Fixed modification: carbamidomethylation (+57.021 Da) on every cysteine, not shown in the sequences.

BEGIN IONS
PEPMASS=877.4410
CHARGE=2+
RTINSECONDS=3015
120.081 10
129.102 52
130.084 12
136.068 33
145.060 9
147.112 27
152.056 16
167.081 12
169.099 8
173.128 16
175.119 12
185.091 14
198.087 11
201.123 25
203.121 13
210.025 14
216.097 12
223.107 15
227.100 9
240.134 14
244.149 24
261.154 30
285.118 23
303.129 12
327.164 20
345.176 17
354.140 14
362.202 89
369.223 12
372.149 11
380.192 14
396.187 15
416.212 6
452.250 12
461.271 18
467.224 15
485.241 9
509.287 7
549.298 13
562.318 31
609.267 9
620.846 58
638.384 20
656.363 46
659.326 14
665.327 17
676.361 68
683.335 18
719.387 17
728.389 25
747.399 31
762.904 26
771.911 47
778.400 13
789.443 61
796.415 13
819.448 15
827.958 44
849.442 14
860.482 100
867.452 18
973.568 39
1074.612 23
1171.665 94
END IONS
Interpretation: ISGSAS[+79.9663]PTLAINTVTNK (prob. 0.99)
Formula: C71H125N20O29P
Calculated mass: 1752.8659 Da
Intensity explained: 65%
Bond coverage: 14 of 16
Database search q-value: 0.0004
Source protein: Forkhead box protein J3 (FOXJ3, Q9UPW0)
Location: 194-210
Species: Homo sapiens
Cleavage: one end was not made by the enzyme
Peak labels: y1 at 147.112, y2 at 261.154, y3 at 362.202, y4 at 461.271, y5 at 562.318, y6 at 676.361, y7 at 789.443, y8 at 860.482, y9 at 973.568, y10 at 1074.612, y11 at 1171.665, b2 at 201.123, b4 at 345.176, b5 at 416.212, y1-H2O at 129.102, y1-NH3 at 130.084, y12-H3PO4^2+ at 620.846, y13-H3PO4^2+ at 656.363, y15-H3PO4^2+ at 728.389, y16-H3PO4^2+ at 771.911, b3-H2O at 240.134, b4-H2O at 327.164, b8-H3PO4 at 683.335, b9-H3PO4 at 796.415, b10-H3PO4 at 867.452, a2 at 173.128, int SG at 145.060, int NT-H2O at 198.087, int NT at 216.097, int SGSA at 303.129

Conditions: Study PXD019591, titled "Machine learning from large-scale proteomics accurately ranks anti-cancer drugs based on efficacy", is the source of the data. Species sampled: Homo sapiens. Sample conditions: material: cancer cell line. Proteolysis: trypsin. Note that the instrument was Q Exactive Plus.